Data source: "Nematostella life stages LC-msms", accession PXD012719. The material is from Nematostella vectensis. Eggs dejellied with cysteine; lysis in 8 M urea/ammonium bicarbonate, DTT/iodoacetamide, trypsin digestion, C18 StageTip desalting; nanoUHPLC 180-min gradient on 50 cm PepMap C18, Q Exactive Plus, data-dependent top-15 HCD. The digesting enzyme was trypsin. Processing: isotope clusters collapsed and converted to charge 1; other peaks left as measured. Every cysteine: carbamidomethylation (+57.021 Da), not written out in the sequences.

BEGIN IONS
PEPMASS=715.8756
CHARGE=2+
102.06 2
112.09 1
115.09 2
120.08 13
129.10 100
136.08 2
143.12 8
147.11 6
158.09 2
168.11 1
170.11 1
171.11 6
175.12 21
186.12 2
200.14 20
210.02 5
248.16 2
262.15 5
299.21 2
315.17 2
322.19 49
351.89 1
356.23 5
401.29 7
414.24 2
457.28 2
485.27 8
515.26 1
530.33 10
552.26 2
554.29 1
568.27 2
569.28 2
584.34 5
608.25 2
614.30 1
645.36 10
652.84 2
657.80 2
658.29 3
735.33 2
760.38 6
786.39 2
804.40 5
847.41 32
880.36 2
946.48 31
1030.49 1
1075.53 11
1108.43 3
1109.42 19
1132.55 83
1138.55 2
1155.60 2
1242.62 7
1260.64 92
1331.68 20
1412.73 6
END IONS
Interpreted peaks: 175.12 -> y1, 401.29 -> y3, 530.33 -> y4, 645.36 -> y5, 760.38 -> y6, 847.41 -> y7, 946.48 -> y8, 1075.53 -> y9, 1132.55 -> y10, 1260.64 -> y11, 1331.68 -> y12, 171.11 -> b2, 299.21 -> b3, 356.23 -> b4, 485.27 -> b5, 584.34 -> b6, 158.09 -> y1-17, 1242.62 -> y11-18, 143.12 -> a2, 457.28 -> a5, 186.12 -> KG internal, 200.14 -> AK internal, 315.17 -> KGE internal, 102.06 -> immonium E, 112.09 -> immonium R-17
Rank 1: VAKGEVSDDELLR
ID confidence: firm, 99%
PTMs: none
Theoretical neutral mass: 1429.7413 Da
Mass error: -3.2 ppm
Intensity explained: 61%
Source protein: Uncharacterized protein (NEMVEDRAFT_v1g243534, A7S8C3)
Protein positions: 378-390
Taxon: Nematostella vectensis
Observed mass: 1429.737 Da
Order taken from the database: none